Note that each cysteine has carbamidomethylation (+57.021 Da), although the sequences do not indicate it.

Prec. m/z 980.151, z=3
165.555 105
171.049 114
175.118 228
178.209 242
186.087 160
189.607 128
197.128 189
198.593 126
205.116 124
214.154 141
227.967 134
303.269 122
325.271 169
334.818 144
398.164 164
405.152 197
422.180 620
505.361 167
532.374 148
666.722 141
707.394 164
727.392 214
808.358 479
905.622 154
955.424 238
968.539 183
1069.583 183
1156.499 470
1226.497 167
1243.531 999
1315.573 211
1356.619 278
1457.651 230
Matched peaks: 175.118 is y1 +R, 422.180 is y3 +SC, 808.358 is y7, 955.424 is y8 +F, 1156.499 is y10 +SN, 1243.531 is y11 +S, 1356.619 is y12 +I, 1457.651 is y13 +T, 727.392 is b6, 968.539 is b8 +QI, 1069.583 is b9 +T, 405.152 is y3-NH3, 1226.497 is y11-NH3, 186.087 is int(QG)
Ranked matches:
1. IENKEIQITVQGQTISSNFGTLDSCR (strong)
Chemical formula: C123H204N36O45S
Calculated monoisotopic mass: 2937.4502 Da
Bond coverage: 11 of 25
Measured neutral mass: 2937.431 Da
Order taken from the database: I1-I6, Q7-I8, V10-Q13, S17-N18, G20-D23, S24-C25

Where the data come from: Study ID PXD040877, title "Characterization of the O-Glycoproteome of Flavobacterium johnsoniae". Sample: Flavobacterium johnsoniae UW101. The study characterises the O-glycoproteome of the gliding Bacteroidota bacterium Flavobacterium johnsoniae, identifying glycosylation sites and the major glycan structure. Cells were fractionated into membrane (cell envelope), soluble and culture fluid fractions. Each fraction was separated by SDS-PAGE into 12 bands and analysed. Sample details: strain: UW101; material: soluble fraction; extract: SDS-PAGE gel bands, trypsin digest. The enzyme used for digestion was trypsin. Run on Orbitrap Fusion Lumos.